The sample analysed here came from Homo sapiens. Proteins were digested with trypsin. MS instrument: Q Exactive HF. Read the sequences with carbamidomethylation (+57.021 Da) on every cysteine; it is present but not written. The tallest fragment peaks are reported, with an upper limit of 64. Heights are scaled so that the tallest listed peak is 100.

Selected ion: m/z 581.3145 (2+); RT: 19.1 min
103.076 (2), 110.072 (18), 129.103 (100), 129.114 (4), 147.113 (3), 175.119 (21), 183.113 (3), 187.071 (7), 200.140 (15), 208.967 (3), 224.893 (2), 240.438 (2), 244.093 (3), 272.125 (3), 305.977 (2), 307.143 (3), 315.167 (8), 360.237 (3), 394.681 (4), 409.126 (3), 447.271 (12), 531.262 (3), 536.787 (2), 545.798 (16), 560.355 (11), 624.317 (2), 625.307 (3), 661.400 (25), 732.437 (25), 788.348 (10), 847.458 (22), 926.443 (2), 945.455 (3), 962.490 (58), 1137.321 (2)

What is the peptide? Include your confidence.
#1 AKDDATLSGKR 0.99

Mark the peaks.
ion	m/z
imm. R	129.114
y(1)	175.119
b(2)-NH3	183.113
DA internal	187.071
b(2)	200.140
b(3)	315.167
y(3)	360.237
y(4)	447.271
y(10)-H2O²⁺	536.787
y(10)²⁺	545.798
y(5)	560.355
y(6)	661.400
y(7)	732.437
y(8)	847.458
y(9)-NH3	945.455
y(9)	962.490

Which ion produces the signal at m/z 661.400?
The peak at m/z 661.400 is assigned to y(6), which represents the last 6 residues (TLSGKR), charge 1+.

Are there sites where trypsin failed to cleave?
Cleavage was missed after K2 and K10, for a total of 2.